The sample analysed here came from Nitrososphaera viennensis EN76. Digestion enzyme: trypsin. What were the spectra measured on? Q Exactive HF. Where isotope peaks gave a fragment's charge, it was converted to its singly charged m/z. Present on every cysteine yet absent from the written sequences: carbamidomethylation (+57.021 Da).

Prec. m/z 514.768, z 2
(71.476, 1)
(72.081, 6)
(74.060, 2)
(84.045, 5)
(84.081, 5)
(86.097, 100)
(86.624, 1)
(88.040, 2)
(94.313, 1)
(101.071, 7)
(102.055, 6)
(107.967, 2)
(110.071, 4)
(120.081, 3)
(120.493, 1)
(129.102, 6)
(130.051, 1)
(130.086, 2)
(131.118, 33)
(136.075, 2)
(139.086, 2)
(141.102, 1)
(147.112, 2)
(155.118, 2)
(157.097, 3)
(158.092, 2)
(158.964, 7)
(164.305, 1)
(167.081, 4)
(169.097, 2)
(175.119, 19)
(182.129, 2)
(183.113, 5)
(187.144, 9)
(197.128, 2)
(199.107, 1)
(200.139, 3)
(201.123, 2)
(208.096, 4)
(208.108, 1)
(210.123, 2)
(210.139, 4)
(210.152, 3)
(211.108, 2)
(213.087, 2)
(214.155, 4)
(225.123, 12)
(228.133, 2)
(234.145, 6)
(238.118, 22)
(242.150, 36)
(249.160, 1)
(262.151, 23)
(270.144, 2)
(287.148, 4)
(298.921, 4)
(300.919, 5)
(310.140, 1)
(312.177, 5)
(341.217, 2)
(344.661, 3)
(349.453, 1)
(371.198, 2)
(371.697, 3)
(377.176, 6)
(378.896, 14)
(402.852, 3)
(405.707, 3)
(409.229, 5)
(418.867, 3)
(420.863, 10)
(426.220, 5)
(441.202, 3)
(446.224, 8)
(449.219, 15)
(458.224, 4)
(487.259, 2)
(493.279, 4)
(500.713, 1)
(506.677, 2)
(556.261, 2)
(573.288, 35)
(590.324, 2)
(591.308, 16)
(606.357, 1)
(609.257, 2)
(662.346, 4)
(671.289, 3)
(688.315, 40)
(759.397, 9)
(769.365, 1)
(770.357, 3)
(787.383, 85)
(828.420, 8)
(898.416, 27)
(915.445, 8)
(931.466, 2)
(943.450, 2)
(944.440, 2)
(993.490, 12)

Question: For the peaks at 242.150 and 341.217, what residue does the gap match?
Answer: The peaks are 99.067 apart, matching valine (V) with residue mass 99.068.

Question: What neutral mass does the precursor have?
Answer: (m/z − 1.00728) × 2 = 1027.521 Da.

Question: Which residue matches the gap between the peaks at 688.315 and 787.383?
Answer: A difference of 99.068 is observed; it matches valine (V), residue mass 99.068.

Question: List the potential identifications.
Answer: {"LQVDFNHR": "99%"}

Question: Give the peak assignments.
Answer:
mz,ion
72.081,Imm-V
84.045,Imm-Q-NH3
86.097,Imm-L/I
88.040,Imm-D
101.071,Imm-Q
110.071,Imm-H
120.081,Imm-F
158.092,y1-NH3
175.119,y1
200.139,internal-QV-CO
214.155,a2
225.123,b2-NH3
228.133,internal-QV
242.150,b2
287.148,y4(2+)
312.177,y2
341.217,b3
344.661,y5(2+)
426.220,y3
449.219,y7-H2O(2+)
458.224,y7(2+)
556.261,y4-NH3
573.288,y4
671.289,y5-NH3
688.315,y5
770.357,y6-NH3
787.383,y6
898.416,y7-NH3
915.445,y7

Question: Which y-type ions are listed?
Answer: y1, y2, y3, y4, y5, y6 and y7.